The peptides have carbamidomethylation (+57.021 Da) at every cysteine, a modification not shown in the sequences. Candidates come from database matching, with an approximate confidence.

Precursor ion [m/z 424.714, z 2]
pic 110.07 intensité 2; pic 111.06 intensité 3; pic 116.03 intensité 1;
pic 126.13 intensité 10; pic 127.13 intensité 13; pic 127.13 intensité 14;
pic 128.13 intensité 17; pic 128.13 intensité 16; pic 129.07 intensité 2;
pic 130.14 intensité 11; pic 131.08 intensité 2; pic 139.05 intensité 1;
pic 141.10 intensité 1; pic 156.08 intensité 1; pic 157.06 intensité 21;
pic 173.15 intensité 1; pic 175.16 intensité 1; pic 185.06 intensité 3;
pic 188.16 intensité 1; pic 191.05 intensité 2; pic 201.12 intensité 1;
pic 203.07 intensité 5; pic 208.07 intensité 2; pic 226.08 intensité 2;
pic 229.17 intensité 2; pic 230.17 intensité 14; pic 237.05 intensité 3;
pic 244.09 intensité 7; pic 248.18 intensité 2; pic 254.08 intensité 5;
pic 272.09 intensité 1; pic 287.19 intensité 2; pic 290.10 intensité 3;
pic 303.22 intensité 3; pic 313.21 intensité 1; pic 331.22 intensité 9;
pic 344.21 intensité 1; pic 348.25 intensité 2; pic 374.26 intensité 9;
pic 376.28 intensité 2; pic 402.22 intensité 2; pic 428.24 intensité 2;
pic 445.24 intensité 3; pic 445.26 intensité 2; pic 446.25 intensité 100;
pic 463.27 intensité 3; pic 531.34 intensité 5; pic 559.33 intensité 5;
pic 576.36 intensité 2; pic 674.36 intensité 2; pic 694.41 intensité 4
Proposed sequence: unidentified
Observed mass: 847.413 Da

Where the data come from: The sample was prepared from Mus musculus. Experimental condition: strain: C57BL/6J; material: pancreatic islets.